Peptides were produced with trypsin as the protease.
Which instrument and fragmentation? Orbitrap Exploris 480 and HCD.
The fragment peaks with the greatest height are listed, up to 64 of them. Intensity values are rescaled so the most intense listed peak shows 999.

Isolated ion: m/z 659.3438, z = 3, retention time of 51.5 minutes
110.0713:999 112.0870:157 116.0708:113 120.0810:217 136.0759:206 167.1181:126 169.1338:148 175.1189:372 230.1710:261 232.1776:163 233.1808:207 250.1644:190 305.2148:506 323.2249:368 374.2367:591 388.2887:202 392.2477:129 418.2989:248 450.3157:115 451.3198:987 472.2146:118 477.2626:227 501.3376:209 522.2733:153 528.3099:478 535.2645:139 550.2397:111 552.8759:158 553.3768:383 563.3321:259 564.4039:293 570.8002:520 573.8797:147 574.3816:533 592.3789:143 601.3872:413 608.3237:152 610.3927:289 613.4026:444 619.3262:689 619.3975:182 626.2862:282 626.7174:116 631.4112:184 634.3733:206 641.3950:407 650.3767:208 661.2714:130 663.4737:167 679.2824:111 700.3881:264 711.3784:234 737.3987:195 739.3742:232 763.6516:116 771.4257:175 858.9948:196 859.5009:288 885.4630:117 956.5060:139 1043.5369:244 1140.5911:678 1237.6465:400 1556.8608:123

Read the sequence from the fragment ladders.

Precursor record: m/z 659.3438 | charge 3+ | neutral mass 1975.010 Da.

y series read C-terminus first; origin at water plus a proton (19.018):
y1 175.1189: +156.1011 = R
y? 563.3321: +388.2132 = a gap that this step does not resolve
y? 700.3881: +137.0560 = H
y? 771.4257: +71.0376 = A
y? 885.4630: +114.0373 = N
y? 956.5060: +71.0430 = A
y? 1043.5369: +87.0309 = S
y? 1140.5911: +97.0542 = P
y? 1237.6465: +97.0554 = P
MH+ exceeds the last y ion by 738.37, corresponding to a gap that this step does not resolve

b ladder (N-terminus first), start = proton (1.007):
b1 472.2146: +471.2073 = S(+79.97) with the terminal +304.21
b3 626.2862: +154.0716 = possibly G + P
b4 739.3742: +113.0880 = L/I

Putting the steps together: (+304.21)-S(+79.97){154.0716}LPPSANAH{388.2132}R. This is not a full sequence. Mass does not tell L from I, so L stands for either.

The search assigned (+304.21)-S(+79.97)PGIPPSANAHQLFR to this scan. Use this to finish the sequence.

154.0716: PG, 154.074 by calculation
388.2132: QLF, 388.211 by calculation
Its calculated mass is 1975.000 Da, and the precursor gives 1975.010.

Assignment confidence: firm, 99%
Ion assignments: imm(H) 110.07; imm(R-17) 112.09; imm(F) 120.08; y1 175.12; whole tag 305.21; b1 472.21; y9(2+) 522.27; b3-98 528.31; y4 563.33; y10(2+) 570.80; y11(2+) 619.33; b3 626.29; b4-98 641.40; y5 700.39; a4 711.38; b4 739.37; y6 771.43; y7 885.46; y8 956.51; y9 1043.54; y10 1140.59; y11 1237.65; b13-98 1556.86